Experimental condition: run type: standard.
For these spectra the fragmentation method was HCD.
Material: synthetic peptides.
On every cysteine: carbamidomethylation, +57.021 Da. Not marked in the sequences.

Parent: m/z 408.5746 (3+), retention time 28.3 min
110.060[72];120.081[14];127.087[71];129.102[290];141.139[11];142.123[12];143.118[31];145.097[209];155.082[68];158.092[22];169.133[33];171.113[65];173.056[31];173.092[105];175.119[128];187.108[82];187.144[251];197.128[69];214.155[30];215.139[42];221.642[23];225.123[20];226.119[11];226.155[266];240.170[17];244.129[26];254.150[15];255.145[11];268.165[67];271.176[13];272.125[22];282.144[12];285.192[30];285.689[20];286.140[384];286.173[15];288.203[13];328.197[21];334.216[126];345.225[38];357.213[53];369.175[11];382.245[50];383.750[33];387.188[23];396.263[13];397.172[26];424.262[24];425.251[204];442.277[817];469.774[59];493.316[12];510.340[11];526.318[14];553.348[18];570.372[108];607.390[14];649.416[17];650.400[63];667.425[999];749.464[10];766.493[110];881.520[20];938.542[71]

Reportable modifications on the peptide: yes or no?
The answer is no.

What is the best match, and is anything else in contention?
ATLGDVPKPGLR
Match confidence: 99%

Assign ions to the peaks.
143.12: LG-CO internal; 145.10: a2; 155.08: b2-H2O; 158.09: y1-NH3; 169.13: VP-CO internal; 171.11: LG internal; 173.06: GD internal; 173.09: b2; 175.12: y1; 187.14: TL-CO internal; 197.13: VP internal; 215.14: TL internal; 221.64: y4++; 226.16: PK internal; 268.17: b3-H2O; 271.18: y2-NH3; 272.13: GDV internal; 285.69: y5++; 286.14: LGD internal; 286.17: b3; 288.20: y2; 328.20: y3-NH3; 334.22: y6++; 345.23: y3; 369.18: GDVP internal; 383.75: y7++; 387.19: TLGD internal; 396.26: KPGL internal; 425.25: y4-NH3; 442.28: y4; 469.77: y9++; 493.32: PKPGL internal; 526.32: y10++; 553.35: y5-NH3; 570.37: y5; 650.40: y6-NH3; 667.43: y6; 749.46: y7-NH3; 766.49: y7; 881.52: y8; 938.54: y9

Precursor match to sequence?
Theoretical m/z = 408.5751, thus error = -1.1 ppm.

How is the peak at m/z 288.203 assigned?
The ion observed at m/z 288.203 is y2. It represents the last 2 residues (LR), charge 1+.

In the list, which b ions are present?
b2 and b3.

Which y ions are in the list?
y1, y2, y3, y4, y5, y6, y7, y8, y9 and y10.